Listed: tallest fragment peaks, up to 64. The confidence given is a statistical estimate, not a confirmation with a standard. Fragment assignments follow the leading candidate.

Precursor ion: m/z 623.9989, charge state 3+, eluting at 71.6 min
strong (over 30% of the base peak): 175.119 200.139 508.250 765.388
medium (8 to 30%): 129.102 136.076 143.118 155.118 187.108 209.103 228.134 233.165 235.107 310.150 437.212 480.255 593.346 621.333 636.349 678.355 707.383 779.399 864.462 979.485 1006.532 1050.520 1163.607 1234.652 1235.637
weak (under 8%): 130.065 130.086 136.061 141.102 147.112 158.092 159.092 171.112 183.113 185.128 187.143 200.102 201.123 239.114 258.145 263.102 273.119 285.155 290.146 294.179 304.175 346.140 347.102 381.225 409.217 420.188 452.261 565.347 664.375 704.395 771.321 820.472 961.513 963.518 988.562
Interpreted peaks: 143.118: int. IG-CO, 158.092: y1-NH3+, 171.112: int. IG, 175.119: y1+, 185.128: int. AL, 187.108: int. VS, 200.139: a2+, 209.103: int. HA, 228.134: b2+, 235.107: int. FD-CO, 239.114: int. TH, 258.145: int. SGL, 263.102: int. FD, 273.119: y2-NH3+, 285.155: b3+, 290.146: y2+, 310.150: int. THA, 409.217: int. GLTH, 420.188: y3-NH3+, 437.212: y3+, 508.250: y4+, 621.333: y5+, 636.349: b6+, 678.355: y6+, 707.383: b7+, 765.388: y7+, 820.472: b8+, 864.462: y8+, 979.485: y9+, 1006.532: b10+, 1050.520: y10+, 1163.607: y11+, 1234.652: y12+
Best hit: (+57.02)-GIGLTHALADVSGLAFDR
Estimated probability: 70%

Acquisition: The sample was taken from Escherichia coli. Cleavage enzyme: trypsin. Spectra were recorded on Q Exactive using HCD fragmentation.